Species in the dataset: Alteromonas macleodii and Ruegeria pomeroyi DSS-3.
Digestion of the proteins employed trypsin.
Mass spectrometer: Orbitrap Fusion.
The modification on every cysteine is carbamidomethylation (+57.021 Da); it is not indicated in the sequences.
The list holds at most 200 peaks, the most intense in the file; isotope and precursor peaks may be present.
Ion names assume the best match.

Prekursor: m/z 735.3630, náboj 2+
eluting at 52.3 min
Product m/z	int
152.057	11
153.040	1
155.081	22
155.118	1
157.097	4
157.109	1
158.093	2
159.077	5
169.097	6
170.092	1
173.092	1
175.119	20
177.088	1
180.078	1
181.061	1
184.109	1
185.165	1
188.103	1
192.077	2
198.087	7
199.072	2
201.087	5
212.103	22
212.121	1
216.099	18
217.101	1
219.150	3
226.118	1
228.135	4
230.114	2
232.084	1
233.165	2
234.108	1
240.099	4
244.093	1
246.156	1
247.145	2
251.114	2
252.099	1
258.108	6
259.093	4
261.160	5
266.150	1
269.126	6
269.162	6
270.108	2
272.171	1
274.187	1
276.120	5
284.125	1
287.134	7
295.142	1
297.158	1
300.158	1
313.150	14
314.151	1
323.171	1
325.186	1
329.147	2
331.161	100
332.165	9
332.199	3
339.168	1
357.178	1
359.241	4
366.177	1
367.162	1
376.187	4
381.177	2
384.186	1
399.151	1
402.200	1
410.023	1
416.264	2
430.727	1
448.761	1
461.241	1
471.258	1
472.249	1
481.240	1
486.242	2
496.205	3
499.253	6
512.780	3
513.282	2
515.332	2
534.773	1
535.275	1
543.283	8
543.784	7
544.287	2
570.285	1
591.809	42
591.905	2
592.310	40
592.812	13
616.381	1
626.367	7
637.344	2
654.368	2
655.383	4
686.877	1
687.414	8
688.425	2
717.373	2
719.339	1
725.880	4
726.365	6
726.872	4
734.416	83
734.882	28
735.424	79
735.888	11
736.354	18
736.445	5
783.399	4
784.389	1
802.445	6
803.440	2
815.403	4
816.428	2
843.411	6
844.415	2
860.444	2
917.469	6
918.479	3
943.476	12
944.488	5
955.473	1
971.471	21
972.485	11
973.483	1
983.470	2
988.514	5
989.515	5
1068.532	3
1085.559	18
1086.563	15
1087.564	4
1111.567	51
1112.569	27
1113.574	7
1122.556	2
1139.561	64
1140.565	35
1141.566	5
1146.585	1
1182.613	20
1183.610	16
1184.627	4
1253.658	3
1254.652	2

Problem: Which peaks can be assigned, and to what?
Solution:
157.097 → b2
159.077 → y2-H2O
177.088 → y2
212.103 → internal PGG
216.099 → y3-H2O
217.101 → y3-H2O isotope
226.118 → internal APG
228.135 → b3
234.108 → y3
266.150 → internal PAP
297.158 → internal QPA
300.158 → internal VAE
313.150 → y4-H2O
314.151 → y4-H2O isotope
323.171 → internal PAPG
331.161 → y4
332.165 → y4 isotope
339.168 → b4-H2O
357.178 → b4
384.186 → y5-H2O
402.200 → y5
481.240 → y6-H2O
486.242 → b9++
499.253 → y6
534.773 → b10++
535.275 → b10++ isotope
570.285 → b11++
626.367 → b6
726.365 → prec-H2O++
726.872 → prec-H2O++ isotope
843.411 → b8
844.415 → b8 isotope
943.476 → a9
944.488 → a9 isotope
971.471 → b9
1068.532 → b10
1111.567 → a11
1112.569 → a11 isotope
1113.574 → a11 2nd isotope
1122.556 → b11-NH3
1139.561 → b11
1140.565 → b11 isotope
1141.566 → b11 2nd isotope

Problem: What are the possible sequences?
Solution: GVAELRGCQPAPGGT, 0.99
Likely co-fragmented peptide: QSAPPADDATVAAVR, 2+, precursor 734.87. Ions: y1 175.119, y2 274.187, b3 287.134, y4 416.264, y5 515.332, y6 616.381, y7 687.414, y8 802.445, y9 917.469, y10 988.514, y11 1085.559, y12 1182.613, y13 1253.658